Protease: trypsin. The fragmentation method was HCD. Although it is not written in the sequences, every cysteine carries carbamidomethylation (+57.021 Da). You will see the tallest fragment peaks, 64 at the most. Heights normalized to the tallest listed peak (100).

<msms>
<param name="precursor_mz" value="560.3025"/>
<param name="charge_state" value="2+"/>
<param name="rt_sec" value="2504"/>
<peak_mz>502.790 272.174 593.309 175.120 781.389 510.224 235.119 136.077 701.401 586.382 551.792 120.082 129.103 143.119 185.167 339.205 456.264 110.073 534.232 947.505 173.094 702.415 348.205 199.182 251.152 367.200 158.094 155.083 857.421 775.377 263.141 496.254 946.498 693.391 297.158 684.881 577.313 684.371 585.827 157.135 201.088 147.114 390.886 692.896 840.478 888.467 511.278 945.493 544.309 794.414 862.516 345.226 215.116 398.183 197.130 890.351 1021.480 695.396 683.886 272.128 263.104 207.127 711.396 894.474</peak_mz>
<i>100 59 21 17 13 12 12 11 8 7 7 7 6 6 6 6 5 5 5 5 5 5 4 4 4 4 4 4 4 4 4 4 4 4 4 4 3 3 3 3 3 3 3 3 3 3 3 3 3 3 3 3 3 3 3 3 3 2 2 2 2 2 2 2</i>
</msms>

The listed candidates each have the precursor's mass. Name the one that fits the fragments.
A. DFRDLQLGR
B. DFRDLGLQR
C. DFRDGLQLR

Answer: A

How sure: very high, 99%
Peaks accounted for:
* 120.082 = imm F
* 158.094 = y1-NH3
* 175.120 = y1
* 215.116 = y2-NH3
* 263.104 = b2
* 345.226 = y3
* 456.264 = y4-NH3
* 502.790 = y8++
* 534.232 = b4
* 551.792 = p-NH3++
* 586.382 = y5
* 684.371 = y6-NH3
* 701.401 = y6
* 775.377 = b6
* 840.478 = y7-NH3
* 888.467 = b7
* 945.493 = b8